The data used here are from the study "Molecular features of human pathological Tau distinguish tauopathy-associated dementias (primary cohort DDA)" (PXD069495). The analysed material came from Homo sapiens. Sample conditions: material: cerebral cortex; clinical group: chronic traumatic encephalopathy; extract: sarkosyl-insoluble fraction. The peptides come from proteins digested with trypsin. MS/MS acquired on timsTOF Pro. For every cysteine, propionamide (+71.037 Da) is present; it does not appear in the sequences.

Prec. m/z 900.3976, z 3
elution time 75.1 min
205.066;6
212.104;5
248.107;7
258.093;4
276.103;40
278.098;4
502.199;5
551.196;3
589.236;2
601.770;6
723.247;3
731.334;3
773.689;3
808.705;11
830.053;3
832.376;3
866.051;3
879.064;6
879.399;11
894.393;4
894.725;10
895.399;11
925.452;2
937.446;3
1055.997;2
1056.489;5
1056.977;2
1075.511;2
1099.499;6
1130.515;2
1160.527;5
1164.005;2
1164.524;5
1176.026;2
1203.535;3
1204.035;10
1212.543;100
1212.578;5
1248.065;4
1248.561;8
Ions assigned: 551.196 [y5] | 723.247 [y7 +GD] | 601.770 [y11^2] | 1055.997 [y19^2] | 1099.499 [y20^2 +S] | 1164.005 [y21^2 +E] | 1212.543 [y22^2 +P] | 808.705 [y22^3] | 1248.065 [y23^2 +A] | 832.376 [y23^3] | 205.066 [b2 +M(+15.99)G] | 276.103 [b3 +A] | 502.199 [b5 +PE] | 589.236 [b6 +S] | 1176.026 [b22^2] | 1203.535 [y22-H2O^2] | 1204.035 [y22-NH3^2] | 212.104 [b3-CH4SO] | 258.093 [b3-H2O] | 248.107 [a3] | 879.064 [precursor-CH4SO^3] | 894.393 [precursor-H2O^3] | 894.725 [precursor-NH3^3] | 879.399 [precursor-CH4SO^3 iso1] | 1056.489 [y19^2 iso1] | 1248.561 [y23^2 iso1]
Potential peptides:
#1 M(+15.99)GAPESGLAEYLFDKHTLGDSDNES | probable
Molecular formula: C114H171N29O45S | Theoretical neutral mass: 2698.1705 Da | Cleavages seen: 9 of 24 | Neutral mass: 2698.171 Da | Order not shown by the fragments: M1-G2, G7-D14, K15-L18, G19-D20, S21-D22, N23-S25